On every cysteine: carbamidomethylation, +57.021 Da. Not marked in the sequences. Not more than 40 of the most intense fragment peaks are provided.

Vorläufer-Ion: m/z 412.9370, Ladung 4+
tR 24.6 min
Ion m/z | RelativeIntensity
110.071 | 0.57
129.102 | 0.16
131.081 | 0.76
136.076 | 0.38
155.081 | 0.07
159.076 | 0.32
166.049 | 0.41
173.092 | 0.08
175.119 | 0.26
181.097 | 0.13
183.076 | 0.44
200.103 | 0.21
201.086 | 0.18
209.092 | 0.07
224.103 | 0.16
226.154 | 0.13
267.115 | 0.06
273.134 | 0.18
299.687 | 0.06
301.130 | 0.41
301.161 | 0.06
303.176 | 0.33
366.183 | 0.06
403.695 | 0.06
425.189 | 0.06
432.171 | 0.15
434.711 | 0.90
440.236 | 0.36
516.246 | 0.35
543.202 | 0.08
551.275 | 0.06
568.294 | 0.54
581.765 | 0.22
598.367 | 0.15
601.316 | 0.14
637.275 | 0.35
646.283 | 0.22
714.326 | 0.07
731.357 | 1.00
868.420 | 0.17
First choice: AQSAEMYHYQHQR 99%
PTMs: none
Formula: C70H101N23O22S
Theoretical neutral mass: 1647.7212 Da
Mass error: -1.4 ppm
Bond coverage: 10 of 12
From protein: Neural proliferation differentiation and control protein 1 (NPDC1, Q9NQX5)
Protein positions: 243-255
Organism: Homo sapiens
Precursor neutral mass: 1647.719 Da
Peak identities:
| m/z | ion |
|---|---|
| 110.071 | imm H |
| 131.081 | int(SA-CO) |
| 136.076 | imm Y |
| 159.076 | int(SA) |
| 173.092 | int(AE-CO) |
| 175.119 | y1 |
| 183.076 | b2-NH3 |
| 200.103 | b2 |
| 201.086 | int(AE) |
| 273.134 | int(YH-CO) |
| 301.130 | int(YH) |
| 303.176 | y2 |
| 366.183 | y5(2+) |
| 432.171 | int(MYH) |
| 434.711 | y6(2+) |
| 440.236 | y3 |
| 516.246 | y7(2+) |
| 551.275 | y4-NH3 |
| 568.294 | y4 |
| 581.765 | y8(2+) |
| 637.275 | y9-H2O(2+) |
| 646.283 | y9(2+) |
| 714.326 | y5-NH3 |
| 731.357 | y5 |
| 868.420 | y6 |

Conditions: The sample was prepared from Homo sapiens. Precursor fragmentation: HCD.